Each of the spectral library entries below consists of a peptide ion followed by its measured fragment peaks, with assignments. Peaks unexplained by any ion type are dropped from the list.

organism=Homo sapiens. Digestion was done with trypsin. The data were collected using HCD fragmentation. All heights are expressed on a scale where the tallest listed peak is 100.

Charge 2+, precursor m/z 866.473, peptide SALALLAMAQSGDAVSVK
1276.67|61 = y13,
1163.57|96 = y12,
1092.53|85 = y11,
961.50|100 = y10,
890.46|35 = y9,
873.44|42 = y9-NH3,
762.40|47 = y8,
675.36|30 = y7,
569.37|21 = b6,
503.32|20 = y5,
456.28|60 = b5,
438.27|42 = b5-H2O,
388.15|23 = QSGD internal,
343.20|85 = b4,
333.21|53 = y3,
325.19|53 = b4-H2O,
298.21|25 = LAL internal,
272.16|52 = b3,
254.15|20 = b3-H2O,
185.13|21 = AL internal,
147.11|44 = y1,
130.09|19 = y1-NH3,
129.10|27 = y1-H2O
Conf.: almost certain, 99%

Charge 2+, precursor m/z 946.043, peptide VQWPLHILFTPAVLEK
1477.87|51 = y13,
1267.73|29 = y11,
1235.68|25 = b10,
1130.68|44 = y10,
1017.59|66 = y9,
987.57|25 = b8,
904.51|25 = y8,
874.49|29 = b7,
832.98|41 = y14^2 iso1,
832.48|33 = y14^2,
761.40|40 = b6,
757.44|26 = y7,
739.44|39 = y13^2,
656.40|64 = y6,
634.37|32 = y11^2,
574.37|22 = PLHIL internal,
414.21|30 = b3,
389.24|54 = y3,
348.20|35 = PLH internal,
276.16|37 = y2,
268.16|27 = PAV internal,
258.14|24 = y2-H2O,
251.15|25 = LH internal,
228.13|100 = b2,
211.14|23 = PL internal,
211.11|23 = b2-NH3,
183.15|28 = PL-CO internal,
169.10|28 = PA internal,
159.09|44 = imm(W),
147.11|55 = y1,
130.09|28 = y1-NH3,
129.10|59 = y1-H2O,
120.08|49 = imm(F)
Conf.: almost certain, 99%